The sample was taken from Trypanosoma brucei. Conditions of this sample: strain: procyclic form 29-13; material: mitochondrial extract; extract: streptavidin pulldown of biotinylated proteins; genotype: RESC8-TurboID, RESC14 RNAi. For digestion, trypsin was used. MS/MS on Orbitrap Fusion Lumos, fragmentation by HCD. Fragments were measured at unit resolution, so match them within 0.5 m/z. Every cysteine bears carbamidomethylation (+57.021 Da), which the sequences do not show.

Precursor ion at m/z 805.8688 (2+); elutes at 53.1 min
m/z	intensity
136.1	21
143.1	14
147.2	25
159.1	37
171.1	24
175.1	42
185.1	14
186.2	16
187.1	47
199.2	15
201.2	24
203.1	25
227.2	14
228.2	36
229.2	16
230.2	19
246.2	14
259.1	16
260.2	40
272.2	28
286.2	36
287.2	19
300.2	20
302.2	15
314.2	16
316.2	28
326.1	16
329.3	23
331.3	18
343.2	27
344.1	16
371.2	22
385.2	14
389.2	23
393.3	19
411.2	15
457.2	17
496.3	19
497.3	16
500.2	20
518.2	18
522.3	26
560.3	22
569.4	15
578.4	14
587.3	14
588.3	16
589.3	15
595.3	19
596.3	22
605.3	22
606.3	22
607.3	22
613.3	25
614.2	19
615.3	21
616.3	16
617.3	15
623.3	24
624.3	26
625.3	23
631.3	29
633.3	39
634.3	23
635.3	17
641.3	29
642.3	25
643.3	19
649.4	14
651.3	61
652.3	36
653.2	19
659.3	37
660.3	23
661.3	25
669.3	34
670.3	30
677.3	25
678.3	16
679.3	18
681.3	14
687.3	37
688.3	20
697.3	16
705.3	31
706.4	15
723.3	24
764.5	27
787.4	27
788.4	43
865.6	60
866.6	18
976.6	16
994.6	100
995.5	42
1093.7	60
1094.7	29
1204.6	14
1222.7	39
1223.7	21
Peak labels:
ion	m/z
y(2) +AR	246.2
y(3) +F	393.3
y(4) +E	522.3
y(5) +E	651.3
y(6) +L	764.5
y(7) +T	865.6
y(8) +E	994.6
y(9) +V	1093.7
y(10) +E	1222.7
y(12)++ +GE	705.3
b(2) +SD	203.1
b(3) +G	260.2
b(4) +E	389.2
b(5) +E	518.2
b(6) +V	617.3
y(2)-H2O	228.2
y(8)-H2O	976.6
y(10)-H2O	1204.6
b(2)-H2O	185.1
b(4)-H2O	371.2
b(5)-H2O	500.2
a(2) or y(1)	175.1
y(7) isotope	866.6
y(8) isotope	995.5
y(9) isotope	1094.7
y(10) isotope	1223.7
Candidate peptides:
- SDGEEVETLEEFAR 0.99
Molecular formula: C67H103N17O29
Precursor mass error: +7.6 ppm
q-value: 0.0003
From protein: Uncharacterized protein (Tb07.10C21.120, Q582J9)
Order not fixed by the main ion series: S1-D2, A13-R14